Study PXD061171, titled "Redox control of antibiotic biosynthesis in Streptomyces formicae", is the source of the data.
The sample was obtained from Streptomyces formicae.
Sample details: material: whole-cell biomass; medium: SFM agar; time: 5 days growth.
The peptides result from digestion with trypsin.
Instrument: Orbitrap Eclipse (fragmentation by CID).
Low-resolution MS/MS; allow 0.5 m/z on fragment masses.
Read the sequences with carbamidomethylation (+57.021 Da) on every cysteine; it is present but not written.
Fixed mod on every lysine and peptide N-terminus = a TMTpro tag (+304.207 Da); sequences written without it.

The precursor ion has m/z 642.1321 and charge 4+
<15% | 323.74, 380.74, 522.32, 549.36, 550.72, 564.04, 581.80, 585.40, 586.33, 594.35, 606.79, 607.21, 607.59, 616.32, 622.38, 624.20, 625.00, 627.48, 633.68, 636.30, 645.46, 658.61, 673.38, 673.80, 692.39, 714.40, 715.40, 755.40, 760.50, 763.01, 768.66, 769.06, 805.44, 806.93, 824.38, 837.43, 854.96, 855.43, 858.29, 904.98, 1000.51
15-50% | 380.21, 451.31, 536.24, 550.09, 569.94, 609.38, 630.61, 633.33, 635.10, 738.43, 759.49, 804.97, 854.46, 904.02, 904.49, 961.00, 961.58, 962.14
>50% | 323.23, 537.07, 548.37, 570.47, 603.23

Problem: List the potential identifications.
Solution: {"VASDDGKLDVVVNPPK": 0.99}

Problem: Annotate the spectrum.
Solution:
451.31	y1
548.37	y2
645.46	y3
323.23	y3^2
759.49	y4
380.21	y4^2
630.61	y12^3
755.40	b9^2
804.97	b10^2
854.46	b11^2
904.49	b12^2
961.00	b13^2
627.48	y3-18
549.36	y2 isotope
760.50	y4 isotope

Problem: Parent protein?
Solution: Organic hydroperoxide resistance protein (KY5_2484c, A0A291Q7C5), residues 24 to 39.

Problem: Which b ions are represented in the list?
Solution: b9, b10, b11, b12 and b13.